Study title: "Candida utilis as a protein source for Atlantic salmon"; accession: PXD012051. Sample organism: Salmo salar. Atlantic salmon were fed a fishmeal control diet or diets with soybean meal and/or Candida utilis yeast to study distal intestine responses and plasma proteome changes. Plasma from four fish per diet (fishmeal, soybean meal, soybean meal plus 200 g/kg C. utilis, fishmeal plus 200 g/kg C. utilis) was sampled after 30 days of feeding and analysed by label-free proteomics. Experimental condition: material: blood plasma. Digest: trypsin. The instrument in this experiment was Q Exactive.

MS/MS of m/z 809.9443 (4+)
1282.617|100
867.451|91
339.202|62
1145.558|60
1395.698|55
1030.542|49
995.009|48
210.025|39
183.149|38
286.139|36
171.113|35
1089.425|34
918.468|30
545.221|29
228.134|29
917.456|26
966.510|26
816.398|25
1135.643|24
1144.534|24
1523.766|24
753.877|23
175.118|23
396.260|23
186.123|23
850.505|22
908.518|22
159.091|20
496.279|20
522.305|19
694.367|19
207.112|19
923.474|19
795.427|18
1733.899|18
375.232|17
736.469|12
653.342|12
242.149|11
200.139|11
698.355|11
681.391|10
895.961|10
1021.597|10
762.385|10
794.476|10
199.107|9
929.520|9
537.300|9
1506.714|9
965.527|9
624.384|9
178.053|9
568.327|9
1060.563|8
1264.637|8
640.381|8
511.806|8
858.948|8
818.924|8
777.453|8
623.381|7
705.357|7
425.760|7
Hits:
1) IGDPIK(cam)INLNLGPTPIQIHDLTYMFLSR: fairly confident, 90%
Precursor error: +1.7 ppm | Share of listed intensity explained: 72% | Backbone bonds with an ion: 23 of 27 | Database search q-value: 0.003 | Stretches of unproven order: I1-G2, P4-I5, P13-T14, L26-S27
Assigned peaks: 171.113: b2, 175.118: y1, 199.107: PT internal, 200.139: IN-CO internal, 228.134: IN internal, 242.149: IQ internal, 286.139: b3, 339.202: PIQ internal, 375.232: y3, 396.260: PIK(cam) internal, 496.279: b5, 522.305: y4, 537.300: PTPIQ internal, 568.327: b10(2+), 653.342: y5, 681.391: b6, 698.355: y11(2+), 736.469: PIK(cam)INL internal, 753.877: y12-NH3(2+), 762.385: y12(2+), 777.453: b7-NH3, 794.476: b7, 816.398: y6, 818.924: y13(2+), 858.948: y14-NH3(2+), 867.451: y14(2+), 908.518: b8, 917.456: y7, 918.468: y7 isotope, 966.510: y16(2+), 995.009: y17(2+), 1021.597: b9, 1030.542: y8, 1135.643: b10, 1145.558: y9, 1282.617: y10, 1395.698: y11, 1506.714: y12-NH3, 1523.766: y12, 1733.899: y14